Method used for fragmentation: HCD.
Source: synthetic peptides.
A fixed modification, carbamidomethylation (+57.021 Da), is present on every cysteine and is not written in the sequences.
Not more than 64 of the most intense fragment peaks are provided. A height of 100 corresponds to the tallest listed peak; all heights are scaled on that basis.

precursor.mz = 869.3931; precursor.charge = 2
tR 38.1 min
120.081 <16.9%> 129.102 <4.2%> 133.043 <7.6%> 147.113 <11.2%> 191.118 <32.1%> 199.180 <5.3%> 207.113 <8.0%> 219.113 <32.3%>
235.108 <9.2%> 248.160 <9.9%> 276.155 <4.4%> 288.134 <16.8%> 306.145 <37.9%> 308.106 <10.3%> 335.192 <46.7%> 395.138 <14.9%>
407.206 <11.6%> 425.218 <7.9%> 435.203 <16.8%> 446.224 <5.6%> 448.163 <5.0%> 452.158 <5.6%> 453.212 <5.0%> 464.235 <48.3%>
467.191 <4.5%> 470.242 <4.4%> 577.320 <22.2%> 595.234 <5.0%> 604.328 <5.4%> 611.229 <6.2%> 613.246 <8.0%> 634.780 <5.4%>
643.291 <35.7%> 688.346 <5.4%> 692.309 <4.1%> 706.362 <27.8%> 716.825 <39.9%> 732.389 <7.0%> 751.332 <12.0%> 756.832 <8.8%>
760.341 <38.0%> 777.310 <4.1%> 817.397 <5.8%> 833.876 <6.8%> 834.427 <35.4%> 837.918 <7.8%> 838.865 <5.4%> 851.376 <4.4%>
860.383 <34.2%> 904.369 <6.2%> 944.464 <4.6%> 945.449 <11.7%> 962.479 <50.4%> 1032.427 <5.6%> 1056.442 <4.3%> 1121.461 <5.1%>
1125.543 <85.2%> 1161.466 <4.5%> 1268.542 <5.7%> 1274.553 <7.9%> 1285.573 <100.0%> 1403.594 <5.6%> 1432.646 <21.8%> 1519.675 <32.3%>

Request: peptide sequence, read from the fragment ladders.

Precursor: m/z 869.3931; charge: 2+; neutral mass: 1736.772 Da.

The y series goes from the C-terminus, and its starting value is water plus a proton (19.018):
y1 147.113: +128.095 = K
y2 248.160: +101.047 = T
y3 335.192: +87.032 = S
y4 464.235: +129.043 = E
y5 577.320: +113.085 = L/I
y6 706.362: +129.042 = E
y7 834.427: +128.065 = Q
y8 962.479: +128.052 = Q
y9 1125.543: +163.064 = Y
y10 1285.573: +160.030 = C(+57.02)
y11 1432.646: +147.073 = F
y12 1519.675: +87.029 = S
Last y ion to whole peptide (MH+): 218.10 = a gap (could be A + F, in either order)

From the N-terminus, the b series, with one proton (1.007) as its origin:
b2 219.113: +218.106 = a gap (could be A + F, in either order)
b3 306.145: +87.032 = S
b4 453.212: +147.067 = F
b5 613.246: +160.034 = C(+57.02)
b7 904.369: +291.123 = a gap (could be Q + Y, in either order)
b8 1032.427: +128.058 = Q
b9 1161.466: +129.039 = E
b10 1274.553: +113.087 = L/I
b11 1403.594: +129.041 = E
The gap from the last b ion to the whole peptide (MH+, less water) is 316.17, which corresponds to an open gap

The steps fix <218.106>SFCYQQELESTK, where a mass stands for residues that they leave open. L stands for leucine or isoleucine, which have the same mass.

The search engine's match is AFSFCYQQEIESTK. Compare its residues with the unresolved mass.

Gap 218.106 -> AF (218.106)
Total: 1736.772 Da calculated, 1736.772 Da from the precursor.

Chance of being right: 0.99
Labelled peaks: [(147.113, "y1"), (248.160, "y2"), (335.192, "y3"), (464.235, "y4"), (577.320, "y5"), (706.362, "y6"), (834.427, "y7"), (962.479, "y8"), (1125.543, "y9"), (1285.573, "y10"), (643.291, "y10^2+"), (1432.646, "y11"), (716.825, "y11^2+"), (1519.675, "y12"), (760.341, "y12^2+"), (833.876, "y13^2+"), (219.113, "b2"), (306.145, "b3"), (453.212, "b4"), (613.246, "b5"), (904.369, "b7"), (1032.427, "b8"), (1161.466, "b9"), (1274.553, "b10"), (1403.594, "b11"), (129.102, "y1-H2O"), (446.224, "y4-H2O"), (688.346, "y6-H2O"), (817.397, "y7-NH3"), (944.464, "y8-H2O"), (945.449, "y8-NH3"), (1268.542, "y10-NH3"), (634.780, "y10-NH3^2+"), (751.332, "y12-H2O^2+"), (288.134, "b3-H2O"), (435.203, "b4-H2O"), (595.234, "b5-H2O"), (191.118, "a2"), (425.218, "a4"), (860.383, "precursor-H2O^2+"), (207.113, "internal FS-CO"), (235.108, "internal FS"), (308.106, "internal FC"), (395.138, "internal SFC"), (452.158, "internal CYQ"), (120.081, "imm. F"), (133.043, "imm. C(cam)")]